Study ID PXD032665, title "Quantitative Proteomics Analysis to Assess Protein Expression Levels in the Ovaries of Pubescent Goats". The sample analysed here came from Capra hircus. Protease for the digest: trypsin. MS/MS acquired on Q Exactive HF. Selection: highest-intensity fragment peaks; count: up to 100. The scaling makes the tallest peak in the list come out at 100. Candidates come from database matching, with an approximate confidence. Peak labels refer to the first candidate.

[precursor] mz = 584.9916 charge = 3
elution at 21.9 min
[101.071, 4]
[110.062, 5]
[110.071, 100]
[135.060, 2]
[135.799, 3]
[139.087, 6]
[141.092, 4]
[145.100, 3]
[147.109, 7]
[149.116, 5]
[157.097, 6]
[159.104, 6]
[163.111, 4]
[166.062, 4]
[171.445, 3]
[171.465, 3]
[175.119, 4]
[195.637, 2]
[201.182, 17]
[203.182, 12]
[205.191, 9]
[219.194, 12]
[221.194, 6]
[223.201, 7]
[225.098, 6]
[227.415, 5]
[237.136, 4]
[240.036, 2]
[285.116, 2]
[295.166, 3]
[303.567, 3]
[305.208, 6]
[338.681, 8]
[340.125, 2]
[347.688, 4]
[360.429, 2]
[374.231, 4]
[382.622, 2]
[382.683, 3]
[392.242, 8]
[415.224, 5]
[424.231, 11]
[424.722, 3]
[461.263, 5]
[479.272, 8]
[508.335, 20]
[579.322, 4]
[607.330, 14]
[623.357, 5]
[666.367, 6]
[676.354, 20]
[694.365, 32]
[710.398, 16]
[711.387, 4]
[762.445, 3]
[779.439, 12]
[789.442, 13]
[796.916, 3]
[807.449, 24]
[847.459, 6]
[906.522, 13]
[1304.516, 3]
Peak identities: y2 = 508.34; y3 = 623.36; y4 = 710.40; y5 = 847.46; y5(2+) = 424.23; b1 = 392.24; b2 = 479.27; b3 = 607.33; b4 = 694.37; b5 = 807.45; b6 = 906.52; y5-18(2+) = 415.22; b2-18 = 461.26; b4-18 = 676.35; b5-18 = 789.44; a4 = 666.37; p-17(3+) = 579.32; int. HS = 225.10; int. HSD = 340.13; imm Q = 101.07; imm H = 110.07
Candidates, best first: {"[iTRAQ8plex]-SSQSLVHSDGK[iTRAQ8plex]": 0.99}
Chemical formula: C60[13C]14H125N21[15N]2O25 | Calculated monoisotopic mass: 1751.9627 Da | Error: -5.6 ppm | Share of listed intensity explained: 61% | Bond coverage: 9 of 10 | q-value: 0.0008 | Protein's organism: Capra hircus | Measured neutral mass: 1751.953 Da | Stretches of unproven order: G10-K11